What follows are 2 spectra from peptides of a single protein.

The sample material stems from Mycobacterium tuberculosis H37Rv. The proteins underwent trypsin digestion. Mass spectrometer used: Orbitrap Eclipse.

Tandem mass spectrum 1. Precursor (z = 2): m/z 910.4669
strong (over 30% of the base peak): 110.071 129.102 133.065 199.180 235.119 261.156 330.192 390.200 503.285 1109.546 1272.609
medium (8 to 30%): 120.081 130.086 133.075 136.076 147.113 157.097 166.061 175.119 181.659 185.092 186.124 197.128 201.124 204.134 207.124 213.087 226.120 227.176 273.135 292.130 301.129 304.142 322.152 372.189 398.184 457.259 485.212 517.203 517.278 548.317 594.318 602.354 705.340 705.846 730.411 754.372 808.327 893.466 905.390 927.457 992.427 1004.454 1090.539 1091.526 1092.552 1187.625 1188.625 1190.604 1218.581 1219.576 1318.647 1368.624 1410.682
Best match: ILSPHYSEYQVLEGGK
Confidence: confident
Also possible: none found
Fragment ions: int PH = 235.119, y3 = 261.156, y5 = 503.285, y4 = 390.200, a2 = 199.180, y10 = 1109.546, imm. H = 110.071, y1-H2O = 129.102, y11 = 1272.609, y2 = 204.134, y4-H2O = 372.189, y12²⁺ 13C = 705.846, b2 = 227.176, y6 = 602.354, int HY-CO = 273.135, int PH-CO = 207.124, imm. Y = 136.076, int SPH-H2O = 304.142, y1-NH3 = 130.086, y1 = 147.113, int HY = 301.129, y8 = 893.466, int PHY = 398.184, y12²⁺ = 705.340, y10-H2O = 1091.526, int YQ = 292.130, b10 13C = 1219.576, b10 = 1218.581, b8 = 927.457, int SPH = 322.152, int LS = 201.124, b5 = 548.317, int SPHY = 485.212, y2-H2O = 186.124, int SP-CO = 157.097, y7 = 730.411, int SP = 185.092, int HYSE = 517.203

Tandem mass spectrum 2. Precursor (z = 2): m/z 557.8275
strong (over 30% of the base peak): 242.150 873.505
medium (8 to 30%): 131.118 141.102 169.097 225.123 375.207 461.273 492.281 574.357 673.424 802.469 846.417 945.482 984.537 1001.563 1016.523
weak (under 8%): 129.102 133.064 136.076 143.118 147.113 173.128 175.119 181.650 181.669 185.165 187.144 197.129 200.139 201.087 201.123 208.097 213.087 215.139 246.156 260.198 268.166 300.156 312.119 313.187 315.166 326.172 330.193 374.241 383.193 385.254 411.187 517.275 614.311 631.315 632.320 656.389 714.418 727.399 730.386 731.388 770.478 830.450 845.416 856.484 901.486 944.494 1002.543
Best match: IQAEVLSNLK
Confidence: confident
Also possible: none found
Fragment ions: y8 = 873.505, b2 = 242.150, y4 = 461.273, y5 = 574.357, y9-H2O²⁺ = 492.281, y7 = 802.469, y6 = 673.424, y9-NH3 = 984.537, b2-NH3 = 225.123, y9 = 1001.563, b3 = 313.187, int AEV = 300.156, y1 = 147.113, y3 = 374.241, int LS = 201.123, y2 = 260.198, y8-NH3 = 856.484, int LSN = 315.166, int LS-CO = 173.128, int AE = 201.087, y1-H2O = 129.102

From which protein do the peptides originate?
Conserved protein (Rv3718c, I6XI16).

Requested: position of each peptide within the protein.
ILSPHYSEYQVLEGGK (33-48), IQAEVLSNLK (131-140).

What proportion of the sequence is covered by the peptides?
26 of its 147 residues (18%).